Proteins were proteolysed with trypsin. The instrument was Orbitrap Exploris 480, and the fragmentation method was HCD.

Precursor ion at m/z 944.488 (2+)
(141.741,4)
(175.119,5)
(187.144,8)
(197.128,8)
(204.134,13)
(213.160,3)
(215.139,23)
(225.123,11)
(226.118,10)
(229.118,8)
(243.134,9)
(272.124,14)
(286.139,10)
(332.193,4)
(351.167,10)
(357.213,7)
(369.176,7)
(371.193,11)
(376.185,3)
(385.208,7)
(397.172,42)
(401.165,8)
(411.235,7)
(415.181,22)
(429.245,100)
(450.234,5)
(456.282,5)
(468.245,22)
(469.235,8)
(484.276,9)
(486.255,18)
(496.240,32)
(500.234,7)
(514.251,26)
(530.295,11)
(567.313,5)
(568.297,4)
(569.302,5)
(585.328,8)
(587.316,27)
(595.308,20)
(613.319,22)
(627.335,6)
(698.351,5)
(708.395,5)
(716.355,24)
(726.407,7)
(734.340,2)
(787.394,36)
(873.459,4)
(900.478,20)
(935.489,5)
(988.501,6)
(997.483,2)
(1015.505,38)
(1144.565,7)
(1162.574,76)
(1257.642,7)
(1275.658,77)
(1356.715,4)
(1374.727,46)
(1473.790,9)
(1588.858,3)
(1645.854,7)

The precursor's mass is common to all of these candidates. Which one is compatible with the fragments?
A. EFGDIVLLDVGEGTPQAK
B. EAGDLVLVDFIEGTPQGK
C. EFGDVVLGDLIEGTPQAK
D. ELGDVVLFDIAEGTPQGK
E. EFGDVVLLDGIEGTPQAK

Choose D, ELGDVVLFDIAEGTPQGK. Matching b and y ions: 1 for A, 6 for B, 0 for C, 20 for D and 4 for E.

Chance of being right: 99%
Interpreted peaks: 204.134 = y2, 213.160 = int(VL), 215.139 = a2, 225.123 = b2-H2O, 226.118 = int(PQ), 229.118 = int(DI), 243.134 = b2, 272.124 = int(GDV), 286.139 = int(LGD), 332.193 = y3, 371.193 = int(GDVV), 376.185 = int(LFD), 385.208 = int(LGDV), 397.172 = b4-H2O, 411.235 = y4-H2O, 415.181 = b4, 429.245 = y4, 486.255 = a5, 496.240 = b5-H2O, 514.251 = b5, 530.295 = y5, 569.302 = y6-H2O, 585.328 = a6, 587.316 = y6, 595.308 = b6-H2O, 613.319 = b6, 698.351 = y7-H2O, 708.395 = b7-H2O, 716.355 = y7, 726.407 = b7, 787.394 = y8, 900.478 = y9, 935.489 = p-H2O²⁺, 988.501 = b9, 1015.505 = y10, 1144.565 = y11-H2O, 1162.574 = y11, 1257.642 = y12-H2O, 1275.658 = y12, 1356.715 = y13-H2O, 1374.727 = y13, 1473.790 = y14, 1645.854 = y16